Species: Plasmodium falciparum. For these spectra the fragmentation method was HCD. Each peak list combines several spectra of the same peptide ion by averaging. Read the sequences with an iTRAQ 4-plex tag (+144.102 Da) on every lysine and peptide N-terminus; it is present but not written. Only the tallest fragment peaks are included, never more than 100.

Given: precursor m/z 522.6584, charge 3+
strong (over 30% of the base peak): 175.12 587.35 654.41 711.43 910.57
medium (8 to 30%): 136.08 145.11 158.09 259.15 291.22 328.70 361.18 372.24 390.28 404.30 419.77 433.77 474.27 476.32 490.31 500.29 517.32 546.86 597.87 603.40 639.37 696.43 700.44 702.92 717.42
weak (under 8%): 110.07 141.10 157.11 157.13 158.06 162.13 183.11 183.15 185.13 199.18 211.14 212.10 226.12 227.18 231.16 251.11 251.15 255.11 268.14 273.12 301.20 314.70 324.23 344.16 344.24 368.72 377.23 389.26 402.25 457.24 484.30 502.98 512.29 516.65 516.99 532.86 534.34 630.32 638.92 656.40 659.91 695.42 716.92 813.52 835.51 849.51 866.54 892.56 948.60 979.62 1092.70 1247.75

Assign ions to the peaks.
175.12 [y1], 910.57 [y8], 587.35 [y5], 654.41 [y11(2+)], 490.31 [b7(2+)], 474.27 [y4], 546.86 [b8(2+)], 696.43 [b11(2+)], 700.44 [y6], 639.37 [b4-NH3], 259.15 [b1], 603.40 [b9(2+)], 145.11 [intact tag], 433.77 [b6(2+)], 328.70 [b4(2+)], 597.87 [y10(2+)], 517.32 [precursor-NH3(3+) iso1], 500.29 [b3], 158.09 [y1-NH3], 361.18 [y3], 372.24 [b2], 183.15 [internal PL-CO], 516.99 [precursor-NH3(3+)], 979.62 [b7], 368.72 [b5-NH3(2+)], 211.14 [internal PL], 849.51 [b6-NH3], 273.12 [y2-NH3], 199.18 [internal LL-CO], 638.92 [b10(2+)], 813.52 [y7], 324.23 [internal PLL], 344.16 [y3-NH3], 227.18 [internal LL], 516.65 [precursor-H2O(3+)], 457.24 [y4-NH3], 1092.70 [b8], 344.24 [a2], 231.16 [a1], 157.13 [internal LA-CO], 377.23 [b5(2+)], 866.54 [b6], 185.13 [internal LA], 157.11 [y1-H2O], 892.56 [y8-H2O]

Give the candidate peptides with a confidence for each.
* NIQRPLLILADR: 0.99

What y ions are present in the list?
y1, y3, y4, y5, y6, y7, y8, y10 and y11.

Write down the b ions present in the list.
b1, b2, b3, b4, b5, b6, b7, b8, b9, b10 and b11.

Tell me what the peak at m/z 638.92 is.
The signal at m/z 638.92 is annotated b10(2+): the first 10 residues (NIQRPLLILA), charge 2+.